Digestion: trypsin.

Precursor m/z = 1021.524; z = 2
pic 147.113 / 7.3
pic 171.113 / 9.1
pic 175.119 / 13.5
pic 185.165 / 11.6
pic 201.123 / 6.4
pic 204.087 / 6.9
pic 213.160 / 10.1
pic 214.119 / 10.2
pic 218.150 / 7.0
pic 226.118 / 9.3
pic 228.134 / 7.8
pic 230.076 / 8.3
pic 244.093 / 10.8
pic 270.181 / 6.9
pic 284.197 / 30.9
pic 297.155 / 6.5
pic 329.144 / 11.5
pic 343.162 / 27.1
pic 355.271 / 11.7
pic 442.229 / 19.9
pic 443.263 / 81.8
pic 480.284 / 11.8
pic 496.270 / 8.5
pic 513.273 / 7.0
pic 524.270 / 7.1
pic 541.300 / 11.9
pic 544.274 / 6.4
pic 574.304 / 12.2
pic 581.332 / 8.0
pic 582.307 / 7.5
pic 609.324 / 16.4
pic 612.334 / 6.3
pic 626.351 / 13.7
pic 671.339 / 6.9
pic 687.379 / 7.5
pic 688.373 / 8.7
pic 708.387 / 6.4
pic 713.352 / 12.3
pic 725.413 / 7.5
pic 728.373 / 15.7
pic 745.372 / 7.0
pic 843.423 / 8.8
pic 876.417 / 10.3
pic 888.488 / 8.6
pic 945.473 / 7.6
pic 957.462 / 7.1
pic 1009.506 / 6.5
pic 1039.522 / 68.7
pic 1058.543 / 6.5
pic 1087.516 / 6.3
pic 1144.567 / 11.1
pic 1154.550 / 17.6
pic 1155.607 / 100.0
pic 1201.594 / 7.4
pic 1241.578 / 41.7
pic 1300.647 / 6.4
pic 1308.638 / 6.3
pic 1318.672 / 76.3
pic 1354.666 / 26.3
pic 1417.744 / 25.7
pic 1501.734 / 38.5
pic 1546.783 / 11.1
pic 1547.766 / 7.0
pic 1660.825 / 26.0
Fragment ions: 175.119: y1; 728.373: y6; 1039.522: y9; 1154.550: y10; 1241.578: y11; 1354.666: y12; 1501.734: y13; 213.160: b2; 442.229: b4; 541.300: b5; 688.373: b6; 888.488: b8; 524.270: b5-NH3; 671.339: b6-NH3; 185.165: a2; 329.144: internal DNV; 343.162: internal LDN
Ranking:
- VLDNVFLSDPVDTFYAAR - 0.90
Modifications: none
Formula: C94H140N22O29
Monoisotopic mass: 2041.0157 Da
Explained intensity: 33%
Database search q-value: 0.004
Order taken from the database: V1-L2, D3-N4, P10-D12, T13-A17